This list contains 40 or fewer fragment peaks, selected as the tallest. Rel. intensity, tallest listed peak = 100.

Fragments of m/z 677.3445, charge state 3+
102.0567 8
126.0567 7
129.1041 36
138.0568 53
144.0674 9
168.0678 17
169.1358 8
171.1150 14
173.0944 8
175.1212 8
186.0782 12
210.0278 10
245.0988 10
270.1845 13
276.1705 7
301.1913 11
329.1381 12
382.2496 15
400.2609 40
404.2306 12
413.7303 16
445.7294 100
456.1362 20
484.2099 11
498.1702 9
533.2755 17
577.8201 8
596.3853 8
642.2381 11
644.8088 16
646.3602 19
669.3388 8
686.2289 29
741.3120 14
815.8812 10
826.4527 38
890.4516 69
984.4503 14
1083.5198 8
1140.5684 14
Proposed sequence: ATKVPVGDDQEPM(+15.99)LEQTR, confident
Modifications: oxidation on M13; Formula: C84H140N24O32S; Monoisotopic mass: 2028.9786 Da; Mass error: +16.3 ppm; Intensity explained: 56%; Cleavages seen: 10 of 17; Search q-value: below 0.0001; Observed mass: 2029.012 Da
Peak annotations:
y7++: 445.7294
y7+: 890.4516
b4+: 400.2609
y7-CH4SO+: 826.4527
y5+: 646.3602
y4+: 533.2755
y7-CH4SO++: 413.7303
b4-H2O+: 382.2496
b11+: 1140.5684
y3+: 404.2306
b3+: 301.1913
int. PVGDD: 484.2099
y14++: 815.8812
int. PM(+15.99): 245.0988
b2+: 173.0944
b6+: 596.3853
y1+: 175.1212
E immonium: 102.0567
y2+: 276.1705

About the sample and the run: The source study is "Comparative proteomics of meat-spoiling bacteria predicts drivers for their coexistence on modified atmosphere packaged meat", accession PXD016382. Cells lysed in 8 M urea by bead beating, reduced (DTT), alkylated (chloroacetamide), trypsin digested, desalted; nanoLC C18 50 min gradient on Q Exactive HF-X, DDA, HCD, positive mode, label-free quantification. Sample details: material: bacterial cells; medium: meat simulation medium; time: exponential growth phase. The protease here was trypsin. Instrument and fragmentation method: Q Exactive HF-X, HCD.